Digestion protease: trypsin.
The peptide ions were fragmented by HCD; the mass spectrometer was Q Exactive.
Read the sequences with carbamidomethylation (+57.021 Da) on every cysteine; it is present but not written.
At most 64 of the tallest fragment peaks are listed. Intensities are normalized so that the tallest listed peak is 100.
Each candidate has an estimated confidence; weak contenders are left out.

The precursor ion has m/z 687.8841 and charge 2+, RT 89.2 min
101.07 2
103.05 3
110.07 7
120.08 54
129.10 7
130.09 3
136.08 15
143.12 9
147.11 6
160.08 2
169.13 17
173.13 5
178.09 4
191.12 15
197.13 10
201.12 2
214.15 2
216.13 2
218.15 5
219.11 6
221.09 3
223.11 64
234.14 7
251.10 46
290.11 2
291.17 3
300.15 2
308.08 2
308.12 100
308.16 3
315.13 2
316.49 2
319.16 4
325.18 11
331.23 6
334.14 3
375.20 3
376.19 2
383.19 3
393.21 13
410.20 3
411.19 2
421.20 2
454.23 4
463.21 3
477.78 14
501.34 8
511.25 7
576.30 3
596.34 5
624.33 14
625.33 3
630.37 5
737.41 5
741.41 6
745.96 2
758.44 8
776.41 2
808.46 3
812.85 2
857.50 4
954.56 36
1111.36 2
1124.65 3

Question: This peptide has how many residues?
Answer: Residue count: 13.

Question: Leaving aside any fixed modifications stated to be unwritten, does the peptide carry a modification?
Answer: No reportable modification.

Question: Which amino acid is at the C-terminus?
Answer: Residue: lysine (K).

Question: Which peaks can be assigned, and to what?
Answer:
| m/z | ion |
|---|---|
| 308.12 | b3 |
| 223.11 | a2 |
| 251.10 | b2 |
| 954.56 | y9 |
| 169.13 | int PV-28 |
| 136.08 | imm(Y) |
| 624.33 | int PVQEGI |
| 477.78 | y9^2+ |
| 393.21 | a4 |
| 325.18 | int PVQ |
| 197.13 | int PV |
| 758.44 | y7 |
| 501.34 | y5 |
| 129.10 | y1-18 |
| 511.25 | int PVQEG |
| 147.11 | y1 |
| 741.41 | y7-17 |
| 331.23 | y3 |
| 218.15 | y2 |
| 630.37 | y6 |
| 454.23 | int PVQE |
| 130.09 | y1-17 |
| 221.09 | int YG |
| 421.20 | b4 |
| 101.07 | imm(Q) |
| 290.11 | b3-18 |
| 300.15 | int EGI |
| 201.12 | y2-17 |
| 315.13 | int QEG |

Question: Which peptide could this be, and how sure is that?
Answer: SYGLPVQEGIIAK [almost certain]

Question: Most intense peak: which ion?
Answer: m/z 308.12 is labelled b3, which refers to the first 3 residues (SYG), charge 1+.

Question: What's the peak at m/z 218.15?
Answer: For m/z 218.15, the assignment is y2: the last 2 residues (AK), charge 1+.

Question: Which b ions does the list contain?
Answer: b2, b3 and b4.